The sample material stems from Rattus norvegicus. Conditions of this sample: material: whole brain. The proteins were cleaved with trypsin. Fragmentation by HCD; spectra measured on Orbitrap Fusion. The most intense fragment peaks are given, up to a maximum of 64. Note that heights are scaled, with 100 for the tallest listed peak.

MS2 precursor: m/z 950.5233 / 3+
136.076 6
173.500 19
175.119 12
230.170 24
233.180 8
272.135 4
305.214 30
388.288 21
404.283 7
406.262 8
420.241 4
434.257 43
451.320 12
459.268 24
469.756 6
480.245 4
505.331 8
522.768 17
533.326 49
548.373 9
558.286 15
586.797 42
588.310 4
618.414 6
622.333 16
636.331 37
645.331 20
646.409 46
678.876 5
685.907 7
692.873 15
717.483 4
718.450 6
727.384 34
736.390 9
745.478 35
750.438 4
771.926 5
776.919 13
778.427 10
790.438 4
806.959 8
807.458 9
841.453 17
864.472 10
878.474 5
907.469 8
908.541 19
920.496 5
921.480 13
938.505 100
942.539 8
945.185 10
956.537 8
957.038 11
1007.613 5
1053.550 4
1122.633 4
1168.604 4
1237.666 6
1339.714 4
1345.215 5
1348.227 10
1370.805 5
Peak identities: y1 = 175.119, y4 = 459.268, y5 = 588.310, y6 = 645.331, y8 = 841.453, y9 = 938.505, y9(2+) = 469.756, y10 = 1370.805, y10(2+) = 685.907, y12(2+) = 806.959, y13(2+) = 864.472, b1 = 434.257, b2 = 533.326, b3 = 646.409, b4 = 745.478, b5 = 908.541, b6 = 1007.613, b7 = 1122.633, b8 = 1237.666, b11(2+) = 956.537, y2-NH3 = 272.135, y9-H2O = 920.496, y9-NH3 = 921.480, a1 = 406.262, a2 = 505.331, a3 = 618.414, a4 = 717.483, int PPVGE = 480.245, int DNQK(tmtpro) = 790.438, Y immonium = 136.076, tag ion = 305.214, y12(2+) iso1 = 807.458, b11(2+) iso1 = 957.038
Top candidate: (tmtpro)-EVIVYVDDNQK(tmtpro)PPVGEGLNR, 99%
Theoretical neutral mass: 2848.5580 Da
Share of listed intensity explained: 58%
Protein: Nuclear pore complex protein Nup98-Nup96 (Nup98, P49793)
Protein's organism: Rattus norvegicus
Neutral mass: 2848.548 Da